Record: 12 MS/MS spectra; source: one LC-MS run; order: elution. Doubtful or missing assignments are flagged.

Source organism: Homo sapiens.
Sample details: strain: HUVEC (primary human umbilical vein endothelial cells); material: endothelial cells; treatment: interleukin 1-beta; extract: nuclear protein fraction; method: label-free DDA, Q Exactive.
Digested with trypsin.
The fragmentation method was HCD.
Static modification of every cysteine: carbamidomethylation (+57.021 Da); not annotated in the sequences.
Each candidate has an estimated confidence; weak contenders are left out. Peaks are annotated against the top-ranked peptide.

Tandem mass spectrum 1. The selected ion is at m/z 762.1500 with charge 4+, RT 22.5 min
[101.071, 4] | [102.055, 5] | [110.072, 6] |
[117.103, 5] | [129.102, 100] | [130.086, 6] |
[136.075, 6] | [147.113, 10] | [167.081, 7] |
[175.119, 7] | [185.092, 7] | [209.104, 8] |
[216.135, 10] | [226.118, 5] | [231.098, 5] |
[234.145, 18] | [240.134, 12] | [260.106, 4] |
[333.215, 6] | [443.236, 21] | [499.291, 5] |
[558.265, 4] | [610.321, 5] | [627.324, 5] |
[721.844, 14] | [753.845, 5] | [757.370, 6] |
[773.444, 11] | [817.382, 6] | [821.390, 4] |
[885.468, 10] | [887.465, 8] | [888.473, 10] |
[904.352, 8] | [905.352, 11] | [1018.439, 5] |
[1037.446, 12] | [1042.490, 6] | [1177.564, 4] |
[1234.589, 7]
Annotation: y1 = 147.11, y2 = 234.15, y3 = 333.22, y7 = 773.44, y10 = 1177.56, b7 = 757.37, b8 = 885.47, b8++ = 443.24, y1-H2O = 129.10, y1-NH3 = 130.09, y2-H2O = 216.14, b3-H2O++ = 185.09, b11-H2O++ = 627.32, a1 = 102.06, a2 = 231.10, immonium Q = 101.07
Rank 1: EEKPSVSKEEKPSVSKVEM(ox)QPTELVSK
Confidence in the match: fairly confident, 90%

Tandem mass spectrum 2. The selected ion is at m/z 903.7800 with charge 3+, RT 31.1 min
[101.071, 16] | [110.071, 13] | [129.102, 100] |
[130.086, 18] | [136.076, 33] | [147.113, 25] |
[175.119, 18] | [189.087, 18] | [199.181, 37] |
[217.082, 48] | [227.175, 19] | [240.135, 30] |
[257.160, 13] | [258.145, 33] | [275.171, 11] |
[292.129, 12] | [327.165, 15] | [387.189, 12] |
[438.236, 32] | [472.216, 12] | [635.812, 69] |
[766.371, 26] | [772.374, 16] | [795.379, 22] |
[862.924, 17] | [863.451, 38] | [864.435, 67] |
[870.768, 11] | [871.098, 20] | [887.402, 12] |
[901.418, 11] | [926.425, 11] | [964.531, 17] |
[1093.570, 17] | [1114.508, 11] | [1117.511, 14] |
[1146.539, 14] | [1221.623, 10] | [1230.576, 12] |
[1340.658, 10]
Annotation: y1 = 147.11, y2 = 275.17, y3 = 438.24, y7 = 863.45, y9 = 1093.57, b2 = 217.08, b4 = 387.19, b7 = 772.37, b8 = 887.40, b10 = 1117.51, b11 = 1230.58, y1-H2O = 129.10, y1-NH3 = 130.09, y2-H2O = 257.16, y2-NH3 = 258.15, b12-H2O = 1340.66, a2 = 189.09, internal-PTQ = 327.17, immonium Q = 101.07, immonium Y = 136.08
Rank 1: SEIGEKQDTELQEKETPTQVYQK selected as M+1
Confidence in the match: fairly confident, 85%
Not ruled out: none of these (doubtful, 15%)

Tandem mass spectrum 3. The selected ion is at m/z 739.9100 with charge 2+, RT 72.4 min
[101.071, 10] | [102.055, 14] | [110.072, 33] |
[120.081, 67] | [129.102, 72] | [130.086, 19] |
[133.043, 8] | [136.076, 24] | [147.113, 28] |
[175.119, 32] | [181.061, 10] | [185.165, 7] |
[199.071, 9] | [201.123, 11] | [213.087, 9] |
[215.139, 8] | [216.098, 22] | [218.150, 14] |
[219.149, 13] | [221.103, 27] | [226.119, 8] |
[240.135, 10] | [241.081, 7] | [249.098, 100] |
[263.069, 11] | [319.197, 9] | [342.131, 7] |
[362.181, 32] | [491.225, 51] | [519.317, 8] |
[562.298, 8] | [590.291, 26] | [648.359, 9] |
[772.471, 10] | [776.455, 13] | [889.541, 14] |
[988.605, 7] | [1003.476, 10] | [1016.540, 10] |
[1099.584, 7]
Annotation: y1 = 147.11, y2 = 218.15, y3 = 319.20, y5 = 519.32, y6 = 648.36, y7 = 776.46, y8 = 889.54, y9 = 988.61, b2 = 249.10, b3 = 362.18, b4 = 491.23, b5 = 590.29, y1-H2O = 129.10, y1-NH3 = 130.09, y2-NH3 = 201.12, a2 = 221.10, a5 = 562.30, internal-LT = 215.14, immonium Q = 101.07, immonium E = 102.06, immonium H = 110.07
Rank 1: (pyro)-QHIEVLKESLTAK
Confidence in the match: fairly confident, 90%

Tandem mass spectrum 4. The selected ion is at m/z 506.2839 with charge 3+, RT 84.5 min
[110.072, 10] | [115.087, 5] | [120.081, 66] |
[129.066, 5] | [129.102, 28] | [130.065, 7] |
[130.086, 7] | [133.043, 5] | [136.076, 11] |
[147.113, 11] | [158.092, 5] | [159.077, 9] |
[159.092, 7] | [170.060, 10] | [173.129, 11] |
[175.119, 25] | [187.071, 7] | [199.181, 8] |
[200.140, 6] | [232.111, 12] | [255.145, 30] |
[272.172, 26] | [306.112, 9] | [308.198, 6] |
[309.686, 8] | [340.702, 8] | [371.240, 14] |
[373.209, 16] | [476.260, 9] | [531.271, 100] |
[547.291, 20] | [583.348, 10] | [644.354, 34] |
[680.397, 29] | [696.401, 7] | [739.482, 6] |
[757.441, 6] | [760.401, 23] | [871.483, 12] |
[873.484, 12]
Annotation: y1 = 175.12, y2 = 272.17, y3 = 371.24, y4 = 531.27, y5 = 644.35, y6 = 757.44, y7 = 871.48, b5 = 547.29, b7 = 760.40, b8 = 873.48, y1-NH3 = 158.09, y2-NH3 = 255.15, b7-CH4SO = 696.40, internal-SM(ox)A = 306.11, immonium C(cam) = 133.04
Rank 1: KLSM(ox)AVNLLCVPR
Confidence in the match: confident, 99%

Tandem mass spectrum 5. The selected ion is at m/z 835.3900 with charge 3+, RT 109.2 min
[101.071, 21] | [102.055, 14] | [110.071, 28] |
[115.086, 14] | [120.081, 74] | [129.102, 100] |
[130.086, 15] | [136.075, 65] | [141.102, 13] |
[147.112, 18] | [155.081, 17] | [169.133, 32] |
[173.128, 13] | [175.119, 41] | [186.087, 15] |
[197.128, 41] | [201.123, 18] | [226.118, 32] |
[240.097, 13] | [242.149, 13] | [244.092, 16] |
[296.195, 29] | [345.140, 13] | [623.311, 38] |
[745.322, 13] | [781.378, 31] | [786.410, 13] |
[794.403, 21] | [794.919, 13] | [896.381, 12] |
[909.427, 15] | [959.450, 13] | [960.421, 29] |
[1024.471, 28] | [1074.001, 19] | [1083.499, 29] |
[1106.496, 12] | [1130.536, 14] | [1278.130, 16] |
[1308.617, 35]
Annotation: y1 = 175.12, y5 = 623.31, y7 = 781.38, y8 = 909.43, y10 = 1083.50, y12 = 1308.62, b2 = 244.09, b3 = 345.14, b7-H2O = 745.32, a1 = 101.07, immonium F = 120.08, immonium Y = 136.08
Rank 1: QDTPSSFGQFTPQSSQGTPYTSR
Confidence in the match: fairly confident, 90%

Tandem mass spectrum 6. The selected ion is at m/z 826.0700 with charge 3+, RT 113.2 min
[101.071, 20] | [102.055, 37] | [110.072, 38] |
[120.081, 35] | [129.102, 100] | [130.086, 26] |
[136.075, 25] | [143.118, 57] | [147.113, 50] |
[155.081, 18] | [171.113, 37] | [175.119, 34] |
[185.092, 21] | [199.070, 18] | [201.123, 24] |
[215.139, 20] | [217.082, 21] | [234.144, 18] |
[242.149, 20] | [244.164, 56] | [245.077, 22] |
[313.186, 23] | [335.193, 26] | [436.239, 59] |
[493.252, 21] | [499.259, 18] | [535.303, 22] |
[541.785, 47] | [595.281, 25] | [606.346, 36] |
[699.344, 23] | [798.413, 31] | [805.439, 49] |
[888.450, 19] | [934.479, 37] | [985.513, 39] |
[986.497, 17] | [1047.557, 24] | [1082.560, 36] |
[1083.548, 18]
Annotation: y1 = 147.11, y2 = 234.14, y3 = 335.19, y4 = 436.24, y5 = 535.30, y6 = 606.35, y8 = 805.44, y9 = 934.48, y10 = 1047.56, b2 = 171.11, b5++ = 242.15, b7 = 798.41, b10 = 1083.55, y1-H2O = 129.10, y1-NH3 = 130.09, a2 = 143.12, internal-PS = 185.09, internal-ES-H2O = 199.07, internal-VT = 201.12, internal-ES = 217.08, internal-DE = 245.08, internal-PSK = 313.19, internal-PSKWEA = 699.34, immonium Q = 101.07, immonium E = 102.06
Rank 1: VAPSKWEAVDESELEAQAVTTSK selected as M+1
Confidence in the match: fairly confident, 90%

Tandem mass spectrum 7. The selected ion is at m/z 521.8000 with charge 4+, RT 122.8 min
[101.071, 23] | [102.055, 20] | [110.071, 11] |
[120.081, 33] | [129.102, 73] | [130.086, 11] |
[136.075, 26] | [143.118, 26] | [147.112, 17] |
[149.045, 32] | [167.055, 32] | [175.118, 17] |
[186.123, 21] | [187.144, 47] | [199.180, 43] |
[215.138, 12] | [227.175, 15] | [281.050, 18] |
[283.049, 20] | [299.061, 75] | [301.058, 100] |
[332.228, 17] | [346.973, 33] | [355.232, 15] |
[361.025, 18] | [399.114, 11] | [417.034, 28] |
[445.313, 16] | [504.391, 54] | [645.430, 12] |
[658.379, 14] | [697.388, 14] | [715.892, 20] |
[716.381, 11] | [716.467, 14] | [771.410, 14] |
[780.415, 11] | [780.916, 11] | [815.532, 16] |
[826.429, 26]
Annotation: y1 = 147.11, y3 = 332.23, y4 = 445.31, y6 = 645.43, y7 = 716.47, y8 = 815.53, y13++ = 658.38, y14++ = 715.89, y15++ = 780.42, b2 = 227.18, b3 = 355.23, b8 = 826.43, y1-H2O = 129.10, y1-NH3 = 130.09, y15-H2O++ = 771.41, a2 = 199.18, immonium Q = 101.07, immonium E = 102.06, y15++ isotope = 780.92
Rank 1: LLQAVEN(deam)GDAEKVASLLGKK
Confidence in the match: leaning, 75%
Not ruled out: LLQAVENGDAEKVASLLGKK selected as M+1 (doubtful, 15%)
The extra dalton could be deamidation or an isotope peak.

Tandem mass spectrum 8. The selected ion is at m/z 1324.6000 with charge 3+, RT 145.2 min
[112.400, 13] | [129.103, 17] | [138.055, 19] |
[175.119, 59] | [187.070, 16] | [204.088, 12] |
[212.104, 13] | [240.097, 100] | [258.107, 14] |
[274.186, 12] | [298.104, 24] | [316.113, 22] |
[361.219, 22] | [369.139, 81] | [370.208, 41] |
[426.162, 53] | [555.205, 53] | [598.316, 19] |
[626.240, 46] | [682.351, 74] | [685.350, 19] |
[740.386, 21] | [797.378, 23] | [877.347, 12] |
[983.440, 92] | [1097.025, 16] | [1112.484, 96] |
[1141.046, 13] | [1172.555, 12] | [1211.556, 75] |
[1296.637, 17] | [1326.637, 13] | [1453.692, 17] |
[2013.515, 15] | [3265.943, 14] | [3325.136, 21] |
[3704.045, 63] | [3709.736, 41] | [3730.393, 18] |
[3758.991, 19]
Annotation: y1 = 175.12, y2 = 274.19, y3 = 361.22, y6 = 682.35, y7 = 797.38, y9 = 983.44, y10 = 1112.48, y11 = 1211.56, y13 = 1453.69, b2 = 258.11, b2-H2O = 240.10, b3-H2O = 369.14, b4-H2O = 426.16, b5-H2O = 555.21, b6-H2O = 626.24, internal-EG = 187.07, internal-EGE-H2O = 298.10, internal-EGE = 316.11, internal-PSGK = 370.21, internal-PSGKVE = 598.32
Rank 1: Q(deam)QEGEASSQDMTAQVTSPSGKVEAAEIVEGEDSAYSVR
Confidence in the match: fairly confident, 85%
Not ruled out: none of these (doubtful, 15%)

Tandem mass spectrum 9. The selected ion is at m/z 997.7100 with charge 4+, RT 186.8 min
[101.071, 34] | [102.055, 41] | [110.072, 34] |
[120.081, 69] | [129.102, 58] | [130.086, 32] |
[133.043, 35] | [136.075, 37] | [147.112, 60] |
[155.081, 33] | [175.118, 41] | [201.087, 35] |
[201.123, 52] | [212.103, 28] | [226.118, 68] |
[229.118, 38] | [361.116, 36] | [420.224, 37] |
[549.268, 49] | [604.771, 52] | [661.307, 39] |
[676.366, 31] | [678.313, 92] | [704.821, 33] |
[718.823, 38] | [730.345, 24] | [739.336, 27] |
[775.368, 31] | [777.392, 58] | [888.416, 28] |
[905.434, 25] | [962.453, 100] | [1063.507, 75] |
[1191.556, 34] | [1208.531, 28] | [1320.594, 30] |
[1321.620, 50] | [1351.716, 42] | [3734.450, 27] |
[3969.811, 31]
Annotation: y1 = 147.11, y3 = 420.22, y4 = 549.27, y5 = 678.31, y6 = 777.39, y7 = 905.43, y8 = 962.45, y9 = 1063.51, y10 = 1191.56, y11 = 1320.59, b2 = 229.12, b12++ = 718.82, b13++ = 775.37, y1-H2O = 129.10, y1-NH3 = 130.09, y7-NH3 = 888.42, a2 = 201.12, internal-AE = 201.09, internal-PQ = 226.12, internal-CAE = 361.12, immonium Q = 101.07, immonium E = 102.06, immonium H = 110.07, immonium C(cam) = 133.04
Rank 1: LDPQLQLHCSDEISSLCAEEAAAQEQTGQVEECLK selected as M+1
Confidence in the match: fairly confident, 90%

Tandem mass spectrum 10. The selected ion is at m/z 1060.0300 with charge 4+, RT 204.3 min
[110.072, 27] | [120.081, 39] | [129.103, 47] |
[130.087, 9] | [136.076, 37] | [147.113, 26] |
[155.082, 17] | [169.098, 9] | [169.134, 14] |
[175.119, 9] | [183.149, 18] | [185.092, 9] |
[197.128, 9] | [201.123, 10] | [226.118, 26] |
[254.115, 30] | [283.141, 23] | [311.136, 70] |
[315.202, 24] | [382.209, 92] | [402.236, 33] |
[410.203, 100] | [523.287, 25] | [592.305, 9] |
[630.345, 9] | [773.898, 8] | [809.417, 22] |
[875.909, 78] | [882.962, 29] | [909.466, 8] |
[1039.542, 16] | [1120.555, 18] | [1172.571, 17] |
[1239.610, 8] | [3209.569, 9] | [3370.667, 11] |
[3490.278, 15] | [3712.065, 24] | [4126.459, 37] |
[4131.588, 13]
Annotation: y1 = 147.11, y3 = 315.20, y4 = 402.24, y6 = 630.35, y10 = 1120.56, y15++ = 875.91, b3 = 254.12, b4 = 311.14, b5 = 410.20, b6 = 523.29, y1-H2O = 129.10, y1-NH3 = 130.09, y2-NH3 = 201.12, b7-H2O = 592.31, a2 = 155.08, a3 = 226.12, a4 = 283.14, a5 = 382.21, internal-PA = 169.10, internal-PV-CO = 169.13, internal-SP = 185.09, internal-PV = 197.13, immonium H = 110.07, immonium F = 120.08
Rank 1: (pyro)-QAAGVISLPVGGNKDKENTGVLHAFPPCEFSQQFLDSPAK
Confidence in the match: fairly confident, 90%

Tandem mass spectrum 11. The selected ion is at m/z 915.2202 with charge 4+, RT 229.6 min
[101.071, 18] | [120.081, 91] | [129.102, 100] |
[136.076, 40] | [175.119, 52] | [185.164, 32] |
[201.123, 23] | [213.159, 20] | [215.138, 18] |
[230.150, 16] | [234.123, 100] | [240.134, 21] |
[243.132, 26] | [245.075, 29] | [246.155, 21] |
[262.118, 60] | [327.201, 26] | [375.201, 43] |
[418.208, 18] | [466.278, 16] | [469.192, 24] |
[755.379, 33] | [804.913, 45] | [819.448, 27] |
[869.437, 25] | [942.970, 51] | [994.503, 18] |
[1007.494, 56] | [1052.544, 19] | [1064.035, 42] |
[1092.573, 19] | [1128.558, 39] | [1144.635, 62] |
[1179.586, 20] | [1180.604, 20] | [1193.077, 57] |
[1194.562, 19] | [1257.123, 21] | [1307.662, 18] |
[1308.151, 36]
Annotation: y1 = 175.12, y9 = 994.50, y13++ = 755.38, y14++ = 804.91, y15++ = 869.44, y16++ = 942.97, y17++ = 1007.49, y18++ = 1064.04, y19++ = 1128.56, y20++ = 1193.08, y21++ = 1257.12, b2 = 262.12, b3 = 375.20, y3-NH3 = 418.21, a2 = 234.12, internal-LT = 215.14, internal-TK = 230.15, internal-IE = 243.13, immonium F = 120.08, immonium Y = 136.08
Rank 1: NFIEKVEALTKEELEFEVPFRDLGFNGAPYR
Confidence in the match: fairly confident, 90%

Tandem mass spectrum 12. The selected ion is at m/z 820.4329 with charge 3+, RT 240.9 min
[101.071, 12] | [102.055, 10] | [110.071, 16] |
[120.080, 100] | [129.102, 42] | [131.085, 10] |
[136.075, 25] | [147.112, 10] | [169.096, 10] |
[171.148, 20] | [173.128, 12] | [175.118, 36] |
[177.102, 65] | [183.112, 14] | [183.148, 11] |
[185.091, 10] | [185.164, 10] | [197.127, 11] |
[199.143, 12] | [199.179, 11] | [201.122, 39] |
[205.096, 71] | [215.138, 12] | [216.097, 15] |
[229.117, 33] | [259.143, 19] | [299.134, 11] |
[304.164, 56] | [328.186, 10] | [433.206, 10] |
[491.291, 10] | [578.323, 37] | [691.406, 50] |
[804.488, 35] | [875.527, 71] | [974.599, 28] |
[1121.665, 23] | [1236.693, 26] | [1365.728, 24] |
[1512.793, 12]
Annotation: y1 = 175.12, y4 = 491.29, y5 = 578.32, y6 = 691.41, y7 = 804.49, y8 = 875.53, y9 = 974.60, y10 = 1121.67, y11 = 1236.69, y12 = 1365.73, y13 = 1512.79, b2 = 205.10, b3 = 304.16, a2 = 177.10, internal-VV-CO = 171.15, internal-IS-CO = 173.13, internal-IS-H2O = 183.11, internal-VV = 199.14, internal-IS = 201.12, internal-NT = 216.10, internal-VE = 229.12, internal-VVE = 328.19, internal-DFVA = 433.21, immonium E = 102.06, immonium F = 120.08
Rank 1: GFVVEVNTTFEDFVAIISSTKR
Confidence in the match: confident, 99%